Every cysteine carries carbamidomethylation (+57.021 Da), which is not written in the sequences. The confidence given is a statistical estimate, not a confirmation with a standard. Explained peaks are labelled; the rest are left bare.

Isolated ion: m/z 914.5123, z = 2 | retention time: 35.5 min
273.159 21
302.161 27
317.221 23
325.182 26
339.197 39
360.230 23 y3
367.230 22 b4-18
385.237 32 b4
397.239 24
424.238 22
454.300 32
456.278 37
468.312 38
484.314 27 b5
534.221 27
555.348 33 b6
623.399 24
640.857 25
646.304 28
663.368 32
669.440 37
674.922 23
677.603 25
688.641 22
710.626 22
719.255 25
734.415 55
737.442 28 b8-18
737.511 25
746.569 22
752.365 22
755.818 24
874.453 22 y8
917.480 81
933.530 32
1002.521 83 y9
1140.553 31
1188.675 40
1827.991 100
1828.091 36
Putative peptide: LVTAVALSAQATDVQVNK
Confidence in the match: fair, 80%
Could also be: something unlisted (speculative, 20%)

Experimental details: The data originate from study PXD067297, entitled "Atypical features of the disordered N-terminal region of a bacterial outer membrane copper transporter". This one is from Caulobacter vibrioides NA1000. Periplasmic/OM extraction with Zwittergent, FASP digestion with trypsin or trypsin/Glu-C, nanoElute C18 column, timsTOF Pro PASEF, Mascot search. Experimental condition: strain: NA1000; medium: PYE. Enzyme used for proteolysis: trypsin. Instrument for these spectra: timsTOF Pro.